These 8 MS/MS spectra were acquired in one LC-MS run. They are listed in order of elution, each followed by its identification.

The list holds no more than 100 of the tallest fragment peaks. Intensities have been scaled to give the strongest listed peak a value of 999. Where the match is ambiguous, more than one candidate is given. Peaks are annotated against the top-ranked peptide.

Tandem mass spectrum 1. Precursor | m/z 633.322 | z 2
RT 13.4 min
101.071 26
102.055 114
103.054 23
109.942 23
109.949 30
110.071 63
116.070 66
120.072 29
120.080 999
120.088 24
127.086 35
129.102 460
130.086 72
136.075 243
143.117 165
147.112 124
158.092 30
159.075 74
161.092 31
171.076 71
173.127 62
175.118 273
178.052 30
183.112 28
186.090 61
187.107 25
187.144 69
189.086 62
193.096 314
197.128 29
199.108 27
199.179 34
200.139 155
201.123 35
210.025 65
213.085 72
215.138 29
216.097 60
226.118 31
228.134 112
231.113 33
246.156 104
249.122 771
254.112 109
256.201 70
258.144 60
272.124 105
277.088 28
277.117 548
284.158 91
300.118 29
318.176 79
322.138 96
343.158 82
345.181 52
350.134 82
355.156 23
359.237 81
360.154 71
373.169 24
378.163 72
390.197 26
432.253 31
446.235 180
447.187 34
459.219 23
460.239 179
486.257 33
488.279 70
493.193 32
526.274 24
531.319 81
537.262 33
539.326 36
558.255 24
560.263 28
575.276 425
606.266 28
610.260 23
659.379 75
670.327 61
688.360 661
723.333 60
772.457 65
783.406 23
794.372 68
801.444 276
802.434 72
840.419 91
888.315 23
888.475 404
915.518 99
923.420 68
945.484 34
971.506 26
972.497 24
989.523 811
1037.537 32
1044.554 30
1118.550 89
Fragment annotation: y1 +R at 175.118, y2 +E(+14.02) at 318.176, y3 +Q at 446.235, y4 +E at 575.276, y5 +I at 688.360, y6 +L at 801.444, y7 +S at 888.475, y8 +T at 989.523, b2 +FE at 277.117, b3 +T at 378.163, y1-NH3 at 158.092, y4-NH3 at 558.255, y8-H2O at 971.506, y8-NH3 at 972.497, y8-H2O++ at 486.257, b3-H2O at 360.154, b4-H2O at 447.187, b5-H2O at 560.263, a2 at 249.122, int(TS-CO) at 161.092, int(TS-H2O) at 171.076, int(SL-CO) at 173.127, int(SL-H2O) at 183.112, int(TS) at 189.086, int(SL) at 201.123, int(QE(+14.02)-H2O) at 254.112, int(QE(+14.02)) at 272.124, Q immonium at 101.071, E immonium at 102.055, F immonium at 120.080
Suggested sequence: FETSLIEQE(+14.02)R
Confidence: probable
Could also be: none found
Bond coverage: 8 of 9
Residues whose order the peaks leave open: F1-E2

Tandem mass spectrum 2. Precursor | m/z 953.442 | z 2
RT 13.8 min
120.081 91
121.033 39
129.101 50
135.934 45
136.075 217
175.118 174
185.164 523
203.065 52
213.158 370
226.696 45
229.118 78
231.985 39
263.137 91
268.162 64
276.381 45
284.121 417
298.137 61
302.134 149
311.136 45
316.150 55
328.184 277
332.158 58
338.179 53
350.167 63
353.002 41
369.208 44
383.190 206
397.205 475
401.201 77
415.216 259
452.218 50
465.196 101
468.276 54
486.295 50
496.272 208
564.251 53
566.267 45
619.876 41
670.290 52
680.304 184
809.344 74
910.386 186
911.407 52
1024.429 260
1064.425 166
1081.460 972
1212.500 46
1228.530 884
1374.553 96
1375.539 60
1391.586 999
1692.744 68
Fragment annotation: y1 +R at 175.118, y2 +Y at 338.179, y3 +N at 452.218, y4 +N at 566.267, y5 +N at 680.304, y6 +E at 809.344, y7 +T at 910.386, y8 +N at 1024.429, y9 +G at 1081.460, y10 +F at 1228.530, y11 +Y at 1391.586, y14 +DSV at 1692.744, b2 +VI at 213.158, b3 +D at 328.184, b4 +S at 415.216, y9-NH3 at 1064.425, y11-NH3 at 1374.553, b4-H2O at 397.205, b5-H2O at 496.272, a2 at 185.164, int(DS) at 203.065, int(ID) at 229.118, int(VY) at 263.137, int(DSV-H2O) at 284.121, int(IDS-H2O) at 298.137, int(DSV) at 302.134, int(YF) at 311.136, int(IDS) at 316.150, int(SVY-H2O) at 332.158, int(SVY) at 350.167, int(DSVY) at 465.196, F immonium at 120.081, Y immonium at 136.075
Suggested sequence: VIDSVYFGNTENNNYR at M+1
Confidence: confident
Could also be: none found
Bond coverage: 14 of 15
Residues whose order the peaks leave open: V1-I2

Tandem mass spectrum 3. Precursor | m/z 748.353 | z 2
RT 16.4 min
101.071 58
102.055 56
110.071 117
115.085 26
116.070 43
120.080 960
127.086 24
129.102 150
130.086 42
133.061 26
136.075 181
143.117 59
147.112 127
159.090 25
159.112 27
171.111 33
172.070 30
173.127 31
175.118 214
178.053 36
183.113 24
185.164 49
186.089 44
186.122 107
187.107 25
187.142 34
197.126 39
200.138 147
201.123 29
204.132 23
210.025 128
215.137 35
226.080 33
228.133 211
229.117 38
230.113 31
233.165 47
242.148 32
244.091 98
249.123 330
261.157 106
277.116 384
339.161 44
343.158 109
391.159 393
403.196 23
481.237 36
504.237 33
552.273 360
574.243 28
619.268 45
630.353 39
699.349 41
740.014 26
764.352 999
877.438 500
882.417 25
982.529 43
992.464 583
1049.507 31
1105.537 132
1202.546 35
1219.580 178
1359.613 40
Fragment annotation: y1 +R at 175.118, y3 +YE(+14.02) at 481.237, y4 +A at 552.273, y6 +PD at 764.352, y7 +L at 877.438, y8 +D at 992.464, y9 +L at 1105.537, y10 +N at 1219.580, b2 +FE at 277.116, b3 +N at 391.159, b4 +L at 504.237, b5 +D at 619.268, a2 at 249.123, int(NL-CO) at 200.138, int(LD-CO) at 201.123, int(EN-H2O) at 226.080, int(NL) at 228.133, int(LD) at 229.117, int(EN) at 244.091, int(NLD) at 343.158, E immonium at 102.055, F immonium at 120.080, Y immonium at 136.075
Suggested sequence: FENLDLPDAYE(+14.02)R
Confidence: probable
Could also be: none found
Bond coverage: 8 of 11
Residues whose order the peaks leave open: F1-E2, P7-D8, Y10-E11

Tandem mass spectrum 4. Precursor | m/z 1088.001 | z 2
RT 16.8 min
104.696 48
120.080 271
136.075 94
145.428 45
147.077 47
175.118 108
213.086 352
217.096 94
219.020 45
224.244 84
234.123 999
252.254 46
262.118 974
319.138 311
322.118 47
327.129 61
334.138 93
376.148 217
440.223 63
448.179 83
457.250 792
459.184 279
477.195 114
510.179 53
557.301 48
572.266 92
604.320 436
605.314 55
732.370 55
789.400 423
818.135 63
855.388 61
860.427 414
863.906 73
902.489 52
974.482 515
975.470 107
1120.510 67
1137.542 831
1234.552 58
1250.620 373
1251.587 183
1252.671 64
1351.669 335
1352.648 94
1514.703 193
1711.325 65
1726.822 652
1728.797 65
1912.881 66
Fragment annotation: y1 +R at 175.118, y4 +PAN at 457.250, y5 +F at 604.320, y6 +Q at 732.370, y7 +G at 789.400, y8 +A at 860.427, y9 +N at 974.482, y10 +Y at 1137.542, y11 +I at 1250.620, y12 +T at 1351.669, y15 +PDY at 1726.822, y15++ at 863.906, y17 +GE at 1912.881, b2 +NF at 262.118, b3 +G at 319.138, b4 +E at 448.179, y4-NH3 at 440.223, y10-NH3 at 1120.510, y15-NH3++ at 855.388, a2 at 234.123, int(PD) at 213.086, int(FGE) at 334.138, int(PDY) at 376.148, int(PDYT) at 477.195, F immonium at 120.080, Y immonium at 136.075
Suggested sequence: NFGEPDYTIYNAGQFPANR at M+1
Confidence: confident
Could also be: none found
Bond coverage: 13 of 18
Residues whose order the peaks leave open: N1-F2, P5-Y7, P16-N18

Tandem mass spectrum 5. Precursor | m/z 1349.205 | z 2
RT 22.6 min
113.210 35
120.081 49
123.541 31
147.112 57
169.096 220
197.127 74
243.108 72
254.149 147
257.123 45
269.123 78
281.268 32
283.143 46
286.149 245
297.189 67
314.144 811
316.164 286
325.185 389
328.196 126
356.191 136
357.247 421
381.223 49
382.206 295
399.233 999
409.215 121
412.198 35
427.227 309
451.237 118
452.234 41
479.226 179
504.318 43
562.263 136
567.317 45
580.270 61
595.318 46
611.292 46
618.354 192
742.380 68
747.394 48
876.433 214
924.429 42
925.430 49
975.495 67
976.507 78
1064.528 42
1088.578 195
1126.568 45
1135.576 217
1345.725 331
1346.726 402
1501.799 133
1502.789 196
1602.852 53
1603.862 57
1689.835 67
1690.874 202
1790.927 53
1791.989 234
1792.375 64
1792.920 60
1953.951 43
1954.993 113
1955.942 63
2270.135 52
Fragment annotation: y1 +K at 147.112, y3 +PI at 357.247, y4 +F at 504.318, y6 +GG at 618.354, y7 +E at 747.394, y8 +E at 876.433, y9 +V at 975.495, y10 +L at 1088.578, y13 +GTV at 1345.725, y15 +GV at 1501.799, y16 +T at 1602.852, y18 +TS at 1790.927, b4 at 257.123, b5 +G at 314.144, b6 +I at 427.227, b8 +PA at 595.318, b9 +F at 742.380, y22-NH3++ at 1126.568, b6-H2O at 409.215, a5 at 286.149, a6 at 399.233, a8 at 567.317, int(GGAG) at 243.108, int(PAF) at 316.164, int(PAFY) at 479.226, int(PAFYT) at 580.270, F immonium at 120.081, y13 isotope at 1346.726, y16 isotope at 1603.862
Suggested sequence: AGGAGIPAFYTSTGVGTVLVEEGGFPIK at M+2
Confidence: confident
Could also be: none found
Bond coverage: 17 of 27
Residues whose order the peaks leave open: A1-A4, P7-A8, T11-S12, G14-V15, G16-V18, P26-I27

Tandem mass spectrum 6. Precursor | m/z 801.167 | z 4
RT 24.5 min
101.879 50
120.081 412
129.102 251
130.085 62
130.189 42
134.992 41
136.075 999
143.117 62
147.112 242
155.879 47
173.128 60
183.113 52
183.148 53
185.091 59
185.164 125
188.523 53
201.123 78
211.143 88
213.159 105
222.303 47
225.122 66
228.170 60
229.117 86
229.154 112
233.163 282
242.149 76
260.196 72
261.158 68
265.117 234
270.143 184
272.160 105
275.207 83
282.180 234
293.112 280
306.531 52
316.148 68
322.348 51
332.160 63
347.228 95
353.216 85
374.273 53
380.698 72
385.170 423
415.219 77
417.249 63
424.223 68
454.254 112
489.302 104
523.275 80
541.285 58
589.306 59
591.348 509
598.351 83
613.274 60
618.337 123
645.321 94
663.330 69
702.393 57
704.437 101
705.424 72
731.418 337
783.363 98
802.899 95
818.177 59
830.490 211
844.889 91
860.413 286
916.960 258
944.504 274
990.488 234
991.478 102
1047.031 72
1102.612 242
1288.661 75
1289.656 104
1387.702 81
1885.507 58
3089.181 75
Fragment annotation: y1 +K at 147.112, y2 +K at 275.207, y3 +V at 374.273, y4 +D at 489.302, y5 +E at 618.337, y6 +L at 731.418, y7 +V at 830.490, y11 at 1288.661, y14++ +STQ at 802.899, y15++ +D at 860.413, y16++ +I at 916.960, y17++ +F at 990.488, y18++ +L at 1047.031, b2 +YE at 293.112, b6 at 663.330, b9 +PLA at 944.504, y1-H2O at 129.102, y1-NH3 at 130.085, b6-H2O at 645.321, a2 at 265.117, int(SI-CO) at 173.128, int(SI-H2O) at 183.113, int(PL-CO) at 183.148, int(VL-CO) at 185.164, int(SI) at 201.123, int(PL) at 211.143, int(VL) at 213.159, int(VK) at 228.170, int(ID) at 229.117, int(LF-CO) at 233.163, int(LF) at 261.158, int(SIA) at 272.160, int(PLA) at 282.180, int(IDS) at 316.148, F immonium at 120.081, Y immonium at 136.075, y11 isotope at 1289.656
Suggested sequence: YESIAVPLAYLFIDSTQDNTQVLEDVKK at M+2
Confidence: confident
Could also be: none found
Bond coverage: 16 of 27
Residues whose order the peaks leave open: Y1-E2, S3-V6, P7-A9, S15-Q17, D18-Q21

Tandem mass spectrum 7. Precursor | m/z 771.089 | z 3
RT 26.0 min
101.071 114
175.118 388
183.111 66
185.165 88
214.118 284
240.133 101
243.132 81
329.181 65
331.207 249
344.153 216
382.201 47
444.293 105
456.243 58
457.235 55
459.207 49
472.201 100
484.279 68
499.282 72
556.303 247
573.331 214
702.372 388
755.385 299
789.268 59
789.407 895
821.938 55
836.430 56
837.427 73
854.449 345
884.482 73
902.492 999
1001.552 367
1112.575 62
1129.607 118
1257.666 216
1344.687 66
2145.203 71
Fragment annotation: y1 +R at 175.118, y3 +GV at 331.207, y4 +L at 444.293, y5 +E at 573.331, y6 +E at 702.372, y7 +S at 789.407, y8 +I at 902.492, y9 +V at 1001.552, y10 +Q at 1129.607, y12 +GA at 1257.666, y13 +S at 1344.687, b2 +VN at 214.118, b4 +LQ(+0.98) at 456.243, b7 +DIA at 755.385, b8 +V at 854.449, y5-NH3 at 556.303, y8-H2O at 884.482, y10-NH3 at 1112.575, b8-H2O at 836.430, b8-NH3 at 837.427, int(LQ(+0.98)) at 243.132, int(ISGA) at 329.181, int(SGAQ) at 344.153, int(ISEE) at 459.207, int(NLQ(+0.98)D) at 472.201, Q immonium at 101.071
Suggested sequence: VNLQ(+0.98)DIAVISGAQVISEELGVR
Confidence: probable
Could also be: none found
Bond coverage: 15 of 21
Residues whose order the peaks leave open: V1-N2, L3-Q4, D5-A7, G11-A12, G20-V21

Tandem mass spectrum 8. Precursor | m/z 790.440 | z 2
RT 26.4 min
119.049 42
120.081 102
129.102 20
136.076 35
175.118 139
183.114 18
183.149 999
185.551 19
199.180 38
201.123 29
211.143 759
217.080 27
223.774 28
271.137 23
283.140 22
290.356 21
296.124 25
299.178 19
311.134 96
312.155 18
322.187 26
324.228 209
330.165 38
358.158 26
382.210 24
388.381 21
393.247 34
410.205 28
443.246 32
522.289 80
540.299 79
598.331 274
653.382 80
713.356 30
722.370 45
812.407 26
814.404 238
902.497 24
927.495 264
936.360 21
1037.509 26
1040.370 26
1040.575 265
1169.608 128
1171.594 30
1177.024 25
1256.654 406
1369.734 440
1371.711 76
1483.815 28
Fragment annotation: y1 +R at 175.118, y2 +F at 322.187, y4 +YL at 598.331, y5 +D at 713.356, y6 +T at 814.404, y7 +I at 927.495, y8 +L at 1040.575, y9 +E at 1169.608, y10 +S at 1256.654, y11 +L at 1369.734, b2 +PI at 211.143, b3 +L at 324.228, b5 +SE at 540.299, b6 +L at 653.382, b4-H2O at 393.247, b5-H2O at 522.289, a2 at 183.149, int(LS-H2O) at 183.114, int(LS) at 201.123, int(SE) at 217.080, int(LSE-H2O) at 312.155, int(LSE) at 330.165, int(ILSE) at 443.246, F immonium at 120.081, Y immonium at 136.076
Suggested sequence: PILSELITDYLFR
Confidence: confident
Could also be: none found
Bond coverage: 10 of 12
Residues whose order the peaks leave open: P1-I2, Y10-L11

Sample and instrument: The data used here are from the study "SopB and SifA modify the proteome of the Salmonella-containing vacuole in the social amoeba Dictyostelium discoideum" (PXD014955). Species in the dataset: Dictyostelium discoideum and Salmonella enterica subsp. enterica serovar Typhimurium str. 14028S. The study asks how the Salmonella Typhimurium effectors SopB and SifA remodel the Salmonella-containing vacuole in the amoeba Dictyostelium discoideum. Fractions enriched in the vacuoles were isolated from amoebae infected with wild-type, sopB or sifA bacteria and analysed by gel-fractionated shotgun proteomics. Conditions of this sample: fraction: gel slice 5. Protease used: trypsin. Note that the data were acquired on Q Exactive with HCD fragmentation.